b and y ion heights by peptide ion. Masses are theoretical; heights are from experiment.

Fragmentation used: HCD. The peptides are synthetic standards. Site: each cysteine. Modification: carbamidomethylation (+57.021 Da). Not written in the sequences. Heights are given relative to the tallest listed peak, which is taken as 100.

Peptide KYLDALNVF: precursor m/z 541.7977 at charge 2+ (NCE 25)
166.086 65 y1+
265.155 28 y2+
292.166 2 b2+
352.703 4 b6++
379.198 3 y3+
405.250 7 b3+
409.724 15 b7++
459.258 9 b8++
520.277 4 b4+
591.314 20 b5+
704.398 27 b6+
818.441 100 b7+
917.509 56 b8+

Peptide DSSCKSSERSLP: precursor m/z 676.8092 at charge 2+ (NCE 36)
116.071 41 y1+
203.066 15 b2+
290.098 3 b3+
472.288 12 y4+
519.219 8 b9++
532.264 13 y9++
562.735 13 b10++
575.780 11 y10++
601.330 3 y5+
619.296 26 y11++
665.256 4 b6+
688.362 28 y6+
775.394 100 y7+
903.489 41 y8+
1063.520 14 y9+
1150.552 7 y10+
1237.548 4 b11+

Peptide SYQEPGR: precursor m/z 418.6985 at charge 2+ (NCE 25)
175.119 6 y1+
251.103 22 b2+
293.651 13 y5++
329.193 41 y3+
375.182 8 y6++
379.161 6 b3+
458.236 38 y4+
508.204 3 b4+
586.294 100 y5+

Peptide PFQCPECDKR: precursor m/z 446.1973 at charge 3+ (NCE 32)
152.111 3 y2++
175.119 31 y1+
209.624 1 y3++
245.128 20 b2+
289.639 10 y4++
303.214 100 y2+
354.161 2 y5++
373.187 22 b3+
402.687 40 y6++
418.241 15 y3+
482.702 25 y7++
533.218 35 b4+
546.732 6 y8++
578.271 47 y4+
620.266 16 y9++
630.270 4 b5+
707.314 22 y5+
759.313 1 b6+
804.367 99 y6+
919.344 1 b7+
964.398 35 y7+
1092.456 1 y8+

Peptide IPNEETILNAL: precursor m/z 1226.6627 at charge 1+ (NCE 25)
211.144 1 b2+
317.182 1 y3+
325.187 2 b3+
430.266 1 y4+
454.230 5 b4+
543.350 2 y5+
583.272 17 b5+
644.398 3 y6+
684.320 54 b6+
773.440 1 y7+
797.404 100 b7+
910.488 55 b8+
1016.526 2 y9+
1024.531 43 b9+
1095.568 62 b10+
1113.579 10 y10+

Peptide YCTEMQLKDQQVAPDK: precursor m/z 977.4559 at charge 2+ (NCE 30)
147.113 13 y1+
262.140 4 y2+
324.101 15 b2+
359.193 100 y3+
430.230 40 y4+
554.192 4 b4+
685.232 5 b5+
765.385 4 y13++
785.415 6 y7+
813.291 5 b6+
815.909 12 y14++
895.924 6 y15++
900.442 12 y8+
926.375 9 b7+
1028.537 17 y9+
1141.621 12 y10+
1169.497 4 b9+
1269.680 11 y11+
1400.720 6 y12+
1524.682 5 b12+
1595.719 13 b13+

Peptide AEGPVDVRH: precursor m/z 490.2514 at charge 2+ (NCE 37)
156.077 100 y1+
201.087 23 b2+
258.108 8 b3+
312.178 8 y2+
361.701 20 y6++
390.212 20 y7++
411.246 71 y3+
526.273 69 y4+
625.342 42 y5+
722.394 19 y6+
779.416 44 y7+

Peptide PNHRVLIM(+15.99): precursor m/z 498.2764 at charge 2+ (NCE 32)
166.053 100 y1+
212.103 19 b2+
253.135 5 b4++
279.137 28 y2+
302.669 15 b5++
349.162 5 b3+
359.211 54 b6++
392.729 11 y6++
415.753 15 b7++
449.750 14 y7++
505.263 12 b4+
604.331 14 b5+
647.391 13 y5+
717.415 43 b6+
784.450 32 y6+
830.500 22 b7+
898.493 24 y7+

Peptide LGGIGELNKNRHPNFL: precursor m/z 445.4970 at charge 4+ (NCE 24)
132.102 17 y1+
171.113 20 b2+
228.134 9 b3+
279.170 10 y2+
341.218 2 b4+
393.213 1 y3+
398.240 1 b5+
418.235 2 y10+++
430.574 4 b12+++
461.249 1 y11+++
480.257 6 y12+++
490.266 11 y4+
500.939 21 b14+++
513.286 3 y8++
517.951 11 y13+++
527.282 1 b6+
536.958 18 y14+++
549.962 16 b15+++
555.966 100 y15+++
570.307 7 y9++
626.849 12 y10++
645.357 2 b12++
691.370 7 y11++
719.881 82 y12++
750.905 4 b14++
754.409 5 b8+
776.423 4 y13++